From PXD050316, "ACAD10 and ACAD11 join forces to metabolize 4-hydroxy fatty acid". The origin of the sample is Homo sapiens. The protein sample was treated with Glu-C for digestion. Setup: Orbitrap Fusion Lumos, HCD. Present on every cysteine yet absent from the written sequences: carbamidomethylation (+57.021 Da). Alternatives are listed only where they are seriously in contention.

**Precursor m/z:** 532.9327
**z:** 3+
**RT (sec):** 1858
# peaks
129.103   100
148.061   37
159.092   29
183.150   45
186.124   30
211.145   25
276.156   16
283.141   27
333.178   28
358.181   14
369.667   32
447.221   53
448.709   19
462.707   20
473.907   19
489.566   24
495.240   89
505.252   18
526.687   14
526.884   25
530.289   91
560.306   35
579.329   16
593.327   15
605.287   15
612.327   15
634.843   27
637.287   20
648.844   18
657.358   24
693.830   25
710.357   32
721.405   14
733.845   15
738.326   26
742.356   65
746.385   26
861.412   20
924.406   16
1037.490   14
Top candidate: LPIM[Oxidation]HQDWLNGKE 0.98
Molecular formula: C71H109N19O21S
Monoisotopic mass: 1595.7766 Da
Precursor mass error: -0.2 ppm
Explained intensity: 55%
Residues the ladder does not order: M4-H5
What each peak is: 148.061 is y(1)+ +E; 276.156 is y(2)+ +K; 333.178 is y(3)+ +G; 447.221 is y(4)+ +N; 560.306 is y(5)+ +L; 746.385 is y(6)+ +W; 861.412 is y(7)+ +D; 495.240 is y(8)++ +Q; 637.287 is y(10)++ +M[Oxidation]H; 693.830 is y(11)++ +I; 742.356 is y(12)++ +P; 211.145 is b(2)+ +LP; 1037.490 is b(8)+; 605.287 is y(10)-CH4SO++; 710.357 is y(12)-CH4SO++; 733.845 is y(12)-NH3++; 183.150 is a(2)+; 186.124 is internal GK; 358.181 is internal PIM[Oxidation]; 738.326 is internal PIM[Oxidation]HQD; 159.092 is immonium W